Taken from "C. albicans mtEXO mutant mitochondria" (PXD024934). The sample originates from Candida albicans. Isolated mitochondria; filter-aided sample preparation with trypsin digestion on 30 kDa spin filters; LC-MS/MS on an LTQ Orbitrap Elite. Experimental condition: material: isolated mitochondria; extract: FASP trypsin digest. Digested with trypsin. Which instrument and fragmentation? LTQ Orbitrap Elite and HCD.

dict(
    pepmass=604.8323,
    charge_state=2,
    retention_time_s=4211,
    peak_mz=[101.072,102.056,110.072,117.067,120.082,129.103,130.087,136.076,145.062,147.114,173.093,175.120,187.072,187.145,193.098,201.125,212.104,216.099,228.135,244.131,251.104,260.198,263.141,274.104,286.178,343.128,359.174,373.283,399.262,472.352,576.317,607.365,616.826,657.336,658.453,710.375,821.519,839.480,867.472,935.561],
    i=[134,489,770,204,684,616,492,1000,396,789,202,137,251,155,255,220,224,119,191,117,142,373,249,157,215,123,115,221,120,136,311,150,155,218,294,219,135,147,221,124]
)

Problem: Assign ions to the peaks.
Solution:
- 147.114: y1 +K
- 260.198: y2 +I
- 373.283: y3 +I
- 472.352: y4 +V
- 658.453: y6 +SV
- 821.519: y7 +Y
- 935.561: y8 +N
- 145.062: b2 +SG
- 274.104: b3 +E
- 129.103: y1-H2O
- 130.087: y1-NH3
- 117.067: a2
- 286.178: internal SVV
- 399.262: internal SVVI
- 102.056: imm. E
- 136.076: imm. Y

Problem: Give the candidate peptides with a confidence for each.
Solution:
#1 SGENYSVVIIK, high

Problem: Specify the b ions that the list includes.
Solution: b2 and b3.

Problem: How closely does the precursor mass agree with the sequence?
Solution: Calculated m/z 604.8297 implies an error of +4.3 ppm.